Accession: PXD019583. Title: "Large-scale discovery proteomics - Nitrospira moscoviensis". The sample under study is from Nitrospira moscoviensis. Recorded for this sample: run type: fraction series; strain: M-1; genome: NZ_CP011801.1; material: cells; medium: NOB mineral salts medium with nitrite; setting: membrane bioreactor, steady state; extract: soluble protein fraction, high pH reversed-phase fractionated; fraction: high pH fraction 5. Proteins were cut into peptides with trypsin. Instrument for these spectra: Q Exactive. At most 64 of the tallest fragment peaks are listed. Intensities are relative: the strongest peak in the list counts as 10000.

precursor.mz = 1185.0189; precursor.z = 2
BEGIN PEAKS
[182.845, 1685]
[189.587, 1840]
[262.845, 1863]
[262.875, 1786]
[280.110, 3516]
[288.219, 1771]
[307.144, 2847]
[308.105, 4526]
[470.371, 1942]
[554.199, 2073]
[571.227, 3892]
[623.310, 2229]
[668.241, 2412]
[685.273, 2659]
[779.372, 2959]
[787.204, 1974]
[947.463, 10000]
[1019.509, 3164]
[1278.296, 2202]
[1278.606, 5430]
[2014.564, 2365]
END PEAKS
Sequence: C[Carbamidomethyl]FVPNC[Carbamidomethyl]QANPYAPAGTQSVC[Carbamidomethyl]K
Confidence: strong, 90%
Chemical formula: C100H153N29O32S3; Theoretical neutral mass: 2368.0399 Da; Precursor mass error: -7.0 ppm; Share of listed intensity explained: 57%; Bond coverage: 5 of 20; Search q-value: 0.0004; Taxon: Nitrospira moscoviensis; Order not fixed by the main ion series: C1-F2, V3-N9, P10-A12, P13-A14, G15-V19, C20-K21
Ion assignments: 280.110 = a2 | 307.144 = y2 | 308.105 = b2 | 571.227 = PNC[Carbamidomethyl]QA internal | 685.273 = PNC[Carbamidomethyl]QAN internal | 779.372 = y7 | 947.463 = y9 | 1278.606 = y12